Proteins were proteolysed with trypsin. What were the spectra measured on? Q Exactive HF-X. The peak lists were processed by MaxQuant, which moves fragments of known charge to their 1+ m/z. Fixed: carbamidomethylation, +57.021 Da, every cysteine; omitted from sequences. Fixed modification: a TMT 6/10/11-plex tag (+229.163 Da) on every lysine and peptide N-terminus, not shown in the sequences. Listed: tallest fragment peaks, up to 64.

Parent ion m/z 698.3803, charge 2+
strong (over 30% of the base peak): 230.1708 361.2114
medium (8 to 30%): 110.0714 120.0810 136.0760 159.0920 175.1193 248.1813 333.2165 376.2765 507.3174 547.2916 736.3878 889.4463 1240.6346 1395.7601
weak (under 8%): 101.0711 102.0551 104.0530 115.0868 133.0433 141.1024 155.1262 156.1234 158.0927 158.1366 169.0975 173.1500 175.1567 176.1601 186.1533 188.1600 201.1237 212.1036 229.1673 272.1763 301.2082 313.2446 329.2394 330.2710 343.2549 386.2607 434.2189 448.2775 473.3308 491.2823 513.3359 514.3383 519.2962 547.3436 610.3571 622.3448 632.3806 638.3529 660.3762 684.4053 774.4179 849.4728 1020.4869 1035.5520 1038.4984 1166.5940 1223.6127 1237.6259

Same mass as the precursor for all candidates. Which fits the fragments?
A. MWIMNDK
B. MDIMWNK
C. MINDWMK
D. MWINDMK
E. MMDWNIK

The answer is MWINDMK, option D. Matching the b and y ions to the spectrum gives 8 for A, 4 for B, 6 for C, 12 for D and 4 for E.

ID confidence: 99%
Peak annotations: 104.0530 imm. M, 159.0920 imm. W, 230.1708 whole tag, 333.2165 a1, 361.2114 b1, 376.2765 y1, 507.3174 y2, 519.2962 a2, 547.2916 b2, 622.3448 y3, 632.3806 a3, 660.3762 b3, 736.3878 y4, 774.4179 b4, 849.4728 y5, 889.4463 b5, 1020.4869 b6, 1035.5520 y6, 1395.7601 precursor